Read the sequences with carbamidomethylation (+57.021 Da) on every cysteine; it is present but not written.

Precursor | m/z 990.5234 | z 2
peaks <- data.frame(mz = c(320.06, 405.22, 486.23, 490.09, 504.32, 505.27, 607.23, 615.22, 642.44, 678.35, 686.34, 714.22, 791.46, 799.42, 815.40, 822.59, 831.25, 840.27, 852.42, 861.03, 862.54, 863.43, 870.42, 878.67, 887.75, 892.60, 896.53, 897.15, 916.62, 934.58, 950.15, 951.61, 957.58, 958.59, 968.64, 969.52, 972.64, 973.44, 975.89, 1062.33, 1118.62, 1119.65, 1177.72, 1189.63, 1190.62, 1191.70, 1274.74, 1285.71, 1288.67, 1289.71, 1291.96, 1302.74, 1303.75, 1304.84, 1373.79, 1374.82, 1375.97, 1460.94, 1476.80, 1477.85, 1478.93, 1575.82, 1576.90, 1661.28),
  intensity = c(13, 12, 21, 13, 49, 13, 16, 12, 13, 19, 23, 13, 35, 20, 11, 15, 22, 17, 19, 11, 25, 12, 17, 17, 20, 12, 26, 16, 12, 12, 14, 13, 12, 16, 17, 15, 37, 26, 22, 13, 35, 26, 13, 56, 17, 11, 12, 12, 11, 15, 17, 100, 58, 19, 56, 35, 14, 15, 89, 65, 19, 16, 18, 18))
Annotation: 320.06 y3; 607.23 y6; 678.35 y7; 791.46 y8; 862.54 y9; 1476.80 y15; 1575.82 y16; 852.42 y17²⁺; 405.22 b3; 504.32 b4; 1118.62 b10; 1189.63 b11; 1302.74 b12; 1373.79 b13; 1460.94 b14; 896.53 b17²⁺; 1285.71 b12-NH3; 1274.74 a12 or y13-H2O; 505.27 b4+i; 863.43 y9+i; 1119.65 b10+i; 1190.62 b11+i; 1303.75 b12+i; 1374.82 b13+i; 1477.85 y15+i; 1576.90 y16+i
Ranking:
  IYKVPSTEAEALASSLMGL | 0.99
Modified residues: none | Chemical formula: C88H146N20O29S | Mass error: +1.9 ppm | Backbone bonds with an ion: 10 of 18 | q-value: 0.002 | Organism: Homo sapiens | Observed mass: 1979.032 Da | Specificity: one end was not made by the enzyme

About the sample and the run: The specimen is from Homo sapiens. Experimental condition: material: cells; genotype: Flag-p62 K264Q (acetylation-mimic) expression; treatment: pull-down bait Flag-p62-K264Q; extract: Flag-M2 affinity purification. Proteins were subjected to digestion with trypsin. These are CID spectra acquired on LTQ Orbitrap Elite. Fragment masses are of low resolution, good to about 0.5 m/z.